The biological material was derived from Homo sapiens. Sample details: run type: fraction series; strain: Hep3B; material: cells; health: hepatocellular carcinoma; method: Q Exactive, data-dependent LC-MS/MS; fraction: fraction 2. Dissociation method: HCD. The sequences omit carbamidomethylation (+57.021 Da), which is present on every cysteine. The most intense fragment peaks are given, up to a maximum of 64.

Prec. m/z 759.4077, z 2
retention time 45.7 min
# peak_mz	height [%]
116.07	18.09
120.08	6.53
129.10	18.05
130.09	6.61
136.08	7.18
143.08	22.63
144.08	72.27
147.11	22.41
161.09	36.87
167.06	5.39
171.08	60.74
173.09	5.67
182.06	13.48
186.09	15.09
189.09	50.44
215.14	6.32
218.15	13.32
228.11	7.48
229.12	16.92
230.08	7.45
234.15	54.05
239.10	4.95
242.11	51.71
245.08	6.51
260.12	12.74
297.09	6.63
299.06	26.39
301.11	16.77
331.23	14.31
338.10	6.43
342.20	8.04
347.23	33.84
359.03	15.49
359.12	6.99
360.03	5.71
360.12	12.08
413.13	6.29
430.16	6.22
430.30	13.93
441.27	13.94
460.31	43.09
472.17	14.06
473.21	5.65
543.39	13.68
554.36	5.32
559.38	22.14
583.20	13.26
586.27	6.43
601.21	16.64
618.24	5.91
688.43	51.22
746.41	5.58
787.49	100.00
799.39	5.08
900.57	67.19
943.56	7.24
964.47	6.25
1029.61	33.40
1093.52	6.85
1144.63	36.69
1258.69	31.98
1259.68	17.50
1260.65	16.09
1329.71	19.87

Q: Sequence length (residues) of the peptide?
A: Peptide length = 14 residues.

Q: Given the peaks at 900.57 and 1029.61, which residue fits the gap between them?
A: The interval measures 129.04 and matches glutamate (E), residue mass 129.04.

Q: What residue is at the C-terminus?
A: K = lysine.

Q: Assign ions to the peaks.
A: 147.11 is y1; 234.15 is y2; 347.23 is y3; 460.31 is y4; 559.38 is y5; 688.43 is y6; 787.49 is y7; 900.57 is y8; 1029.61 is y9; 1144.63 is y10; 1258.69 is y11; 1329.71 is y12; 189.09 is b2; 260.12 is b3; 618.24 is b6; 129.10 is y1-H2O; 130.09 is y1-NH3; 171.08 is b2-H2O; 242.11 is b3-H2O; 472.17 is b5-NH3; 601.21 is b6-NH3; 161.09 is a2; 173.09 is int TA; 186.09 is int AN; 229.12 is int VE; 230.08 is int ND; 245.08 is int DE; 301.11 is int AND; 342.20 is int EIV; 359.12 is int NDE; 430.16 is int ANDE; 441.27 is int IVEV

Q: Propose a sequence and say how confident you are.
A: STANDEIVEVLLSK - 99%

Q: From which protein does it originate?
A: Regulator of MON1-CCZ1 complex (RMC1, Q96DM3), residues 559 to 572.

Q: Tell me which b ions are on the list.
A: b2, b3 and b6.

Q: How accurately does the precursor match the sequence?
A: Expected m/z 759.4065; deviation +1.6 ppm.